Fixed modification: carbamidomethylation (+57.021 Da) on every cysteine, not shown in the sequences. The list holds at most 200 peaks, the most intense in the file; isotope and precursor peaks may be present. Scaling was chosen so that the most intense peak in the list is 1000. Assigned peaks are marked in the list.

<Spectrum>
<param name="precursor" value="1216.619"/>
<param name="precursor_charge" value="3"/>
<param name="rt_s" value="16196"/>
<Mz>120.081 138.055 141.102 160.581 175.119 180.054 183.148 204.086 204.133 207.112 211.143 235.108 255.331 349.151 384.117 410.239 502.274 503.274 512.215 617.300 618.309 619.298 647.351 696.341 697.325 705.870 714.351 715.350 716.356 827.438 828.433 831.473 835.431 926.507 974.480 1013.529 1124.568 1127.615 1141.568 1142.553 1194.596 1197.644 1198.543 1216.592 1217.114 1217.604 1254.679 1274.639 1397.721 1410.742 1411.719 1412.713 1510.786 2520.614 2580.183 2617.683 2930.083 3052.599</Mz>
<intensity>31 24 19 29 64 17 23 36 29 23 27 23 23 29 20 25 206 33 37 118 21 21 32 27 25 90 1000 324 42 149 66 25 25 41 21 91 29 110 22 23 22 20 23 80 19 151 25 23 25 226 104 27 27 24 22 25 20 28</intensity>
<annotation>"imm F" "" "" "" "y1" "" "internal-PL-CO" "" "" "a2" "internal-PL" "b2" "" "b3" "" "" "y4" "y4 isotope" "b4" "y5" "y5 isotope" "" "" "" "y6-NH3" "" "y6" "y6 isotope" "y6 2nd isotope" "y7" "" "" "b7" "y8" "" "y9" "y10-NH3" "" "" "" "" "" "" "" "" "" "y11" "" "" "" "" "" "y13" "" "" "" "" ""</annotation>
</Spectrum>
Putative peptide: SFNYPLLSSPGDQFEIQLTQQLQSVIPN(deam)NNVR
ID confidence: good, 85%
Formula: C162H251N43O53
Calculated mass: 3646.8267 Da
Matched intensity: 62%
Protein match: Leucine-rich repeat-containing protein 37A3 (LRRC37A3, O60309)
Species: Homo sapiens
Residues the ladder does not order: S1-F2, P5-L7, S8-T19, L22-Q23, N29-V31

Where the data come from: Sample organism: Homo sapiens. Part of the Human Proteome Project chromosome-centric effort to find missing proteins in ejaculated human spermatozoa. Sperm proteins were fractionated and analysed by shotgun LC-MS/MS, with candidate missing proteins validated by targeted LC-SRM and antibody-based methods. The sample: material: ejaculated spermatozoa. enzyme=trypsin. The technique used to fragment the peptides was HCD.